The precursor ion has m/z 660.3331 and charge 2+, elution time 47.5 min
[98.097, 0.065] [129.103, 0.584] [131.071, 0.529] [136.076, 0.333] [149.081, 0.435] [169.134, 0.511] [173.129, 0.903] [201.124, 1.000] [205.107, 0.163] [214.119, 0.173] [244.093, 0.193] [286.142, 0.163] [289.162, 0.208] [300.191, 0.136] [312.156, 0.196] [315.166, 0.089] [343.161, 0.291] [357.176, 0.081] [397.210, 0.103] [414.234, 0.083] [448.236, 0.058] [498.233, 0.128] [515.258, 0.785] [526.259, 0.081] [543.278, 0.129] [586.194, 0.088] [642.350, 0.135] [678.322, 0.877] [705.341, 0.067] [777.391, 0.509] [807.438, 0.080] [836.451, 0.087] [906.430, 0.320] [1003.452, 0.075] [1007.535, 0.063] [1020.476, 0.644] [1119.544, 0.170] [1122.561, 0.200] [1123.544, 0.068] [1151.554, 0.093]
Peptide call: SLVNEVYPENR
Confidence in the match: near certain, 99%
Formula: C57H90N16O20; Bond coverage: 7 of 10; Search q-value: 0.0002; Source protein: Cytochrome c1, putative (PF3D7_1462700, Q8I6U9)
Assigned peaks: {"imm. Y": 136.076, "a2": 173.129, "b2": 201.124, "internal VN": 214.119, "internal NE": 244.093, "y2": 289.162, "b3": 300.191, "internal VNE": 343.161, "b4-17": 397.210, "b4": 414.234, "y4-17": 498.233, "y4": 515.258, "b5": 543.278, "b6": 642.350, "y5": 678.322, "y6": 777.391, "y7": 906.430, "y8-17": 1003.452, "y8": 1020.476, "y9": 1119.544}

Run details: The biological source of the sample is Plasmodium falciparum 3D7. Protease used: trypsin. For these measurements the instrument was Q Exactive HF-X and fragmentation was done by HCD.